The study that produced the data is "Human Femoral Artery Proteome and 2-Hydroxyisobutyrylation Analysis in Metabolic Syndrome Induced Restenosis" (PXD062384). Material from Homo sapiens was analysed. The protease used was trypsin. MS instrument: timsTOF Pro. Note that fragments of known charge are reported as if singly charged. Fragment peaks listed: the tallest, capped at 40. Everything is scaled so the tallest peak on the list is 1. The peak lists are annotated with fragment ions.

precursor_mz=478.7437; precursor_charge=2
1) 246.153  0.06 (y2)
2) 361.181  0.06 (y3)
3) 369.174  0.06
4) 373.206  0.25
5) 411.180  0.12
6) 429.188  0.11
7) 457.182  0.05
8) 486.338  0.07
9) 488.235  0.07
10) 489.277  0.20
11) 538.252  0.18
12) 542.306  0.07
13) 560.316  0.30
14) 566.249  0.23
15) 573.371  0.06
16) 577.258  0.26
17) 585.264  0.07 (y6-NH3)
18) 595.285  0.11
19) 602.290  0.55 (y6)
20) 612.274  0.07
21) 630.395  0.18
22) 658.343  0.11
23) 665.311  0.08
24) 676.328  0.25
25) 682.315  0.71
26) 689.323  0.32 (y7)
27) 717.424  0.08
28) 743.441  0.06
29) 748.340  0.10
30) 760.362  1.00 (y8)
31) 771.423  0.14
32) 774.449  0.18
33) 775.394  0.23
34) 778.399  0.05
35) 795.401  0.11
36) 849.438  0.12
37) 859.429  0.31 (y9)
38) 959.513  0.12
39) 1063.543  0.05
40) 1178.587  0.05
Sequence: PVASPSGDAR
Est. probability: 0.99
Precursor mass error: +0.6 ppm; Cleavages seen: 6 of 9; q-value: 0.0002; Protein's organism: Homo sapiens; Observed mass: 955.473 Da